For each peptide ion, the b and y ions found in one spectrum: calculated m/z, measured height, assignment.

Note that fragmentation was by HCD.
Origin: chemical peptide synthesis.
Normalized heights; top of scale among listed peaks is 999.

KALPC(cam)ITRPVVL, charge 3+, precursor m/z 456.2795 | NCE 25
618.368 999 "b11(2+)",
568.834 658 "b10(2+)",
132.102 334 "y1",
313.223 85 "b3",
570.307 67 "b5",
231.170 50 "y2",
470.773 46 "b8(2+)",
519.300 26 "b9(2+)",
797.524 24 "y7",
285.657 16 "b5(2+)",
410.276 13 "b4",
583.393 12 "y5",
527.807 11 "y9(2+)",
200.139 10 "b2",
1037.592 3 "b9",
392.723 3 "b7(2+)",
1136.661 3 "b10"

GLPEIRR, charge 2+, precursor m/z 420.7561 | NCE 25
335.703 999 "y5(2+)",
670.399 174 "y5",
175.119 126 "y1",
666.393 82 "b6",
171.113 51 "b2",
444.304 32 "y3",
573.347 23 "y4",
392.245 18 "y6(2+)",
397.208 13 "b4",
268.166 4 "b3",
331.220 4 "y2"

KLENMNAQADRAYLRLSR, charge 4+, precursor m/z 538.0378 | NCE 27
674.350 999 "y17(3+)",
636.655 969 "y16(3+)",
593.641 260 "y15(3+)",
555.627 102 "y14(3+)",
345.545 84 "y8(3+)",
242.186 53 "b2",
511.946 45 "y13(3+)",
175.119 37 "y1",
517.815 30 "y8(2+)",
371.229 25 "b3",
767.416 18 "y13(2+)",
616.312 17 "b5",
473.932 15 "y12(3+)",
730.355 13 "b6",
450.253 11 "y11(3+)",
375.235 11 "y3"

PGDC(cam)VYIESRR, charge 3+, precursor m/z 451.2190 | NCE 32
627.798 999 "y10(2+)",
541.774 332 "y8(2+)",
599.288 188 "y9(2+)",
175.119 110 "y1",
209.630 71 "y3(2+)",
461.759 58 "y7(2+)",
412.225 54 "y6(2+)",
270.108 46 "b3",
823.442 41 "y6",
418.252 38 "y3",
660.379 36 "y5",
155.081 35 "b2",
547.295 34 "y4",
529.208 30 "b5",
430.139 28 "b4",
692.271 21 "b6",
330.693 20 "y5(2+)",
274.151 9 "y4(2+)",
922.510 5 "y7"

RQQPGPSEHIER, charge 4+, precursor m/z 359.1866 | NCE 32
175.119 999 "y1",
413.226 950 "b3",
770.379 839 "y6",
285.167 799 "b2",
554.305 686 "y4",
417.246 533 "y3",
434.220 359 "y7(2+)",
683.347 348 "y5",
462.730 329 "y8(2+)",
277.656 302 "y4(2+)",
385.693 278 "y6(2+)",
924.453 252 "y8",
304.162 244 "y2",
207.116 80 "b3(2+)",
867.432 68 "y7",
143.087 61 "b2(2+)"

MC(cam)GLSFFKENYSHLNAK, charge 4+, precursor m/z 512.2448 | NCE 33
792.894 999 "y13(2+)",
602.309 564 "y10(2+)",
675.844 538 "y11(2+)",
669.368 498 "y6",
332.193 459 "y3",
445.277 440 "y4",
582.336 423 "y5",
1075.517 383 "y9",
147.113 321 "y1",
749.378 306 "y12(2+)",
946.474 275 "y8",
292.078 249 "b2",
218.150 239 "y2",
849.436 216 "y14(2+)",
832.431 199 "y7",
528.932 190 "y13(3+)",
638.977 182 "y16(3+)",
291.672 171 "y5(2+)",
877.947 153 "y15(2+)",
538.262 121 "y9(2+)",
1203.612 118 "y10",
585.634 111 "y15(3+)",
349.100 109 "b3",
450.898 97 "y11(3+)",
499.921 79 "y12(3+)",
335.188 78 "y6(2+)",
566.626 73 "y14(3+)",
416.719 67 "y7(2+)",
1350.680 55 "y11",
473.741 52 "y8(2+)",
401.875 24 "y10(3+)",
462.184 22 "b4"

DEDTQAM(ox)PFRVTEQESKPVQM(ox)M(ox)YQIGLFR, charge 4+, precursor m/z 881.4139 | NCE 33
245.077 999 "b2",
492.293 545 "y4",
360.104 536 "b3",
175.119 472 "y1",
757.878 371 "y12(2+)",
906.124 357 "y22(3+)",
605.377 319 "y5",
461.151 316 "b4",
978.815 263 "y24(3+)",
896.499 260 "y7",
1043.534 230 "y8",
1514.749 216 "y12",
733.436 211 "y6",
1093.526 198 "y27(3+)",
865.442 195 "y14(2+)",
660.247 166 "b6",
1318.628 152 "y10",
322.187 146 "y2",
1021.501 137 "y25(3+)",
955.136 117 "y23(3+)",
821.926 107 "y13(2+)"

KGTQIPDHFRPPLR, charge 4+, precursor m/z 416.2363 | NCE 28
567.812 999 "y9(2+)",
461.772 242 "y7(2+)",
378.877 207 "y9(3+)",
415.230 151 "b4",
519.286 116 "y8(2+)",
308.184 64 "y7(3+)",
624.354 62 "y10(2+)",
393.243 53 "y6(2+)",
175.119 42 "y1",
528.314 38 "b5",
482.309 37 "y4",
688.383 30 "y11(2+)",
511.948 28 "y13(3+)",
625.367 13 "b6",
287.171 12 "b3",
241.658 10 "y4(2+)",
492.941 9 "y12(3+)",
740.394 9 "b7",
208.119 7 "b4(2+)",
186.124 6 "b2",
319.708 4 "y5(2+)",
288.203 3 "y2",
459.258 3 "y11(3+)",
385.256 3 "y3",
313.187 3 "b6(2+)",
394.212 3 "b10(3+)",
590.815 2 "b10(2+)",
439.230 2 "b8(2+)"

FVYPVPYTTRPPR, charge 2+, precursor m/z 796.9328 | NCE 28
673.864 999 "y11(2+)",
592.333 921 "y10(2+)",
987.537 621 "y8",
494.272 525 "y8(2+)",
247.144 503 "b2",
1183.658 421 "y10",
369.224 337 "y3",
175.119 249 "y1",
410.207 217 "b3",
1224.641 211 "b10",
507.260 110 "b4",
1346.722 85 "y11",
723.399 68 "y12(2+)"